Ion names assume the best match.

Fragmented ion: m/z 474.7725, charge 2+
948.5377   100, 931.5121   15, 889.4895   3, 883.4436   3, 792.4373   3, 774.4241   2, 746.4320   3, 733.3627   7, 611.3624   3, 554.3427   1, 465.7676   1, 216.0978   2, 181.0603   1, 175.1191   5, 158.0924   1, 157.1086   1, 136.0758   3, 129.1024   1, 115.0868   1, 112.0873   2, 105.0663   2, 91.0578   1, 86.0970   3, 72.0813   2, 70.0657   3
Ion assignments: 72.0813: immonium V | 86.0970: immonium L/I | 112.0873: immonium R-NH3 | 136.0758: immonium Y | 157.1086: y1-H2O | 158.0924: y1-NH3 | 175.1191: y1 | 465.7676: parent-H2O^2 | 554.3427: b6 | 611.3624: b7 | 746.4320: a8 | 774.4241: b8 | 792.4373: y8 | 948.5377: parent
Matches:
- RGVGIAGYR | 0.90
PTMs: none
Calculated mass: 947.5301 Da
Matched intensity: 77%
Bond coverage: 4 of 8
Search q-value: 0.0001
Neutral mass: 947.530 Da

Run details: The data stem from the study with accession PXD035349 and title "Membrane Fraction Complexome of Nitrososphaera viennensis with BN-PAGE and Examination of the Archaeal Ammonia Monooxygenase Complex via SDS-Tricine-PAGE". Source species: Nitrososphaera viennensis EN76. The sample: strain: EN76; material: membrane fraction; medium: freshwater medium with ammonium chloride and pyruvate; setting: continuous bioreactor culture; extract: n-dodecyl-beta-D-maltoside solubilised membrane proteins, gel bands. Proteins were proteolysed with trypsin. MS instrument: Q Exactive HF. Where isotope peaks gave a fragment's charge, it was converted to its singly charged m/z.